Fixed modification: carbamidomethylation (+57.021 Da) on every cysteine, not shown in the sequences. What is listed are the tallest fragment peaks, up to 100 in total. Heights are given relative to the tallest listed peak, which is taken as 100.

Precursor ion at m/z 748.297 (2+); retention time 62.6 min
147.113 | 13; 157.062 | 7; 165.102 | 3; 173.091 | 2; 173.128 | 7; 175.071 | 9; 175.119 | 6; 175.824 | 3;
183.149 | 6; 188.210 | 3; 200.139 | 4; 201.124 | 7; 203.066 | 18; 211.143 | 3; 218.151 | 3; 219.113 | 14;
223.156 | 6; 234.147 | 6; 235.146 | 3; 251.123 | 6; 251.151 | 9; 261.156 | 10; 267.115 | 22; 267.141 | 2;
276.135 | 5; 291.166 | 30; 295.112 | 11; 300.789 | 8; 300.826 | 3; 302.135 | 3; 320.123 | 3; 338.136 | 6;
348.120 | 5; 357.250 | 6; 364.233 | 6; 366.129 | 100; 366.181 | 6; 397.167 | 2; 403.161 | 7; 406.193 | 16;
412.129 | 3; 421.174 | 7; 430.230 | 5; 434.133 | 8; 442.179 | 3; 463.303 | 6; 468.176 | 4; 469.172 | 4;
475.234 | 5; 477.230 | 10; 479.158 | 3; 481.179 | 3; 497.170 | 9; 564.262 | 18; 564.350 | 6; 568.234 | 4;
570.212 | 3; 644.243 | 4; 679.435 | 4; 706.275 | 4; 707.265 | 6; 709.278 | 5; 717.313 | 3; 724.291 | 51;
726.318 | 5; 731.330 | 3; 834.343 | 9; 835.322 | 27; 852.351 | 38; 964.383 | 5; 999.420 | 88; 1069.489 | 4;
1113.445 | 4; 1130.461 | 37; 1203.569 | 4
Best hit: SDYMFQCSADGSK, very strong, 99%
Intensity explained: 71%
Backbone bonds with an ion: 11 of 12
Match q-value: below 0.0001
Protein: Glutathione synthetase (Gss, P46413)
Neutral mass: 1494.579 Da
Residues the ladder does not order: S1-D2
Annotated peaks:
y1 147.113
y2 234.147
y3 291.166
y4 406.193
y5 477.230
y6 564.262
y7 724.291
y8 852.351
y9 999.420
y10 1130.461
b2 203.066
b3 366.129
b4 497.170
b5 644.243
y7-H2O 706.275
y7-NH3 707.265
y8-H2O 834.343
y8-NH3 835.322
b3-H2O 348.120
b4-H2O 479.158
a2 175.071
a3 338.136
a4 469.172
internal-YM-CO 267.115
internal-FQ 276.135
internal-YM 295.112
internal-CSAD 434.133
internal-YMF 442.179

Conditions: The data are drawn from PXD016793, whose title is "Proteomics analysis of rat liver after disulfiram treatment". Taxon: Rattus norvegicus. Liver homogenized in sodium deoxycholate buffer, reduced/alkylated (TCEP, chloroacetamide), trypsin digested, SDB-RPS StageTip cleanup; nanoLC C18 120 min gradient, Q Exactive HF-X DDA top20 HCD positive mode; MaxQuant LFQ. Sample details: strain: Sprague-Dawley; material: liver; treatment: disulfiram; dose: 100 mg/kg body weight; medium: standard diet; time: 12 weeks. Enzymatic digestion was performed using trypsin. The data were collected using HCD fragmentation.